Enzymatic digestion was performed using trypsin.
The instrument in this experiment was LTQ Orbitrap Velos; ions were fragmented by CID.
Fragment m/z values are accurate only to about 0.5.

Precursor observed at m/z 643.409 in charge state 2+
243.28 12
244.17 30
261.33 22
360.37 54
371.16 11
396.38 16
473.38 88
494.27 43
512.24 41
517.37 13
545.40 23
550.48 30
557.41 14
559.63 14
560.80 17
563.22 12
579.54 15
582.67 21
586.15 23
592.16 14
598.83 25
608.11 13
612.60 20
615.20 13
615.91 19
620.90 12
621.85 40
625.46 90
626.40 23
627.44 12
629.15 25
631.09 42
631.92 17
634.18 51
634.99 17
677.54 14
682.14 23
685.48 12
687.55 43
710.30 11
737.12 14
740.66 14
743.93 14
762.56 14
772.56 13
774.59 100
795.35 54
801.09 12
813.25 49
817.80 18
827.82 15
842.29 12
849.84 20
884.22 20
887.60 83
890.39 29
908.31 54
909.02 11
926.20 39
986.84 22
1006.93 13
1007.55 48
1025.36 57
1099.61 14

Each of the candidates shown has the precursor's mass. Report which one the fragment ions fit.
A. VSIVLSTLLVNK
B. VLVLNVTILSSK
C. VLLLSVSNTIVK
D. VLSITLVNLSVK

A; VSIVLSTLLVNK. b and y ion matches: 15 for A, 0 for B, 1 for C and 5 for D.

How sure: 99%
Fragment ions: y7 = 774.59, y4 = 473.38, y8 = 887.60, y3 = 360.37, parent-H2O 2+ = 634.18, b8 = 813.25, b10-H2O = 1007.55, y6 = 687.55, b5-H2O or y9 2+ = 494.27, b5 = 512.24, y10 2+ = 550.48, y5 = 586.15, y2 = 261.33, y10 = 1099.61, a4 = 371.16